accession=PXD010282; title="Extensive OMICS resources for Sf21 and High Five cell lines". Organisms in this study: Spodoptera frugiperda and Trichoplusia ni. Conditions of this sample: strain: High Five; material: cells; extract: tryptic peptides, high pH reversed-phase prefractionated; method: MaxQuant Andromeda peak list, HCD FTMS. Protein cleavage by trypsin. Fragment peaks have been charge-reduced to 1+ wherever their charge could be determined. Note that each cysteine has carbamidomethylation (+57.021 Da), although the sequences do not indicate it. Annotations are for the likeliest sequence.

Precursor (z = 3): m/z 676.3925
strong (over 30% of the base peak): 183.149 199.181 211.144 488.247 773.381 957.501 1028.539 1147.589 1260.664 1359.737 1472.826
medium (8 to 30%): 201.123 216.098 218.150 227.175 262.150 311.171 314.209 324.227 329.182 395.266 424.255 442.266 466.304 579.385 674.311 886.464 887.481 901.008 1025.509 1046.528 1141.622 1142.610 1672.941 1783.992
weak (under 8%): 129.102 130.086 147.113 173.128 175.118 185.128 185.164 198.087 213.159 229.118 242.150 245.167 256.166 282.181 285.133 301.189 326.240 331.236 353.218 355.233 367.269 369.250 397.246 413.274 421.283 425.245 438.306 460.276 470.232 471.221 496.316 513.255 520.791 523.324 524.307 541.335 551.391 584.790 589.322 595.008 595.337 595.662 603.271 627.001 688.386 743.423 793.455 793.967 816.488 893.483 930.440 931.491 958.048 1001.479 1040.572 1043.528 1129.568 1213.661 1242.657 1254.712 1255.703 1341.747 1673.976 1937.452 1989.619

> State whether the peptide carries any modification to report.
No modification to report.

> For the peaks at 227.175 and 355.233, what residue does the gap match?
Gap 128.058: glutamine (Q), residue mass 128.059.

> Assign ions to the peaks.
y1 +K	147.113
y2 +A	218.150
y3 +I	331.236
y4 +E	460.276
y5 +E	589.322
y6 +V	688.386
y7 +K	816.488
y9 +DD	1046.528
y10 +T	1147.589
y11 +L	1260.664
y12 +V	1359.737
y13 +I	1472.826
y14(2+) +I	793.455
y15 +S	1672.941
y16(2+) +Q	901.008
b2 +II	227.175
b3 +Q	355.233
b4 +S	442.266
y1-H2O	129.102
y1-NH3	130.086
y2-NH3	201.123
y3-NH3	314.209
y9-H2O	1028.539
y10-H2O	1129.568
y11-H2O	1242.657
y12-H2O	1341.747
y16-NH3	1783.992
b4-H2O	424.255
b4-NH3	425.245
a2	199.181
int IA	185.128
int IV-CO	185.164
int QS-H2O	198.087
int IV	213.159
int QS	216.098
int VE	229.118
int IQ	242.150
int IQS-H2O	311.171
int IQS	329.182
int SIIV	413.274

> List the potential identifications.
IIQSIIVLTDDKVEEIAK
Probability correct: 99%

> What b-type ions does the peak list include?
b2, b3 and b4.

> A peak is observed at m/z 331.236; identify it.
The signal at m/z 331.236 corresponds to y3, namely the last 3 residues (IAK), charge 1+.

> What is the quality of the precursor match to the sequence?
Calculation gives m/z 676.3927, hence an error of -0.2 ppm.

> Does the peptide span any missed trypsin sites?
The sequence shows 1: after K12.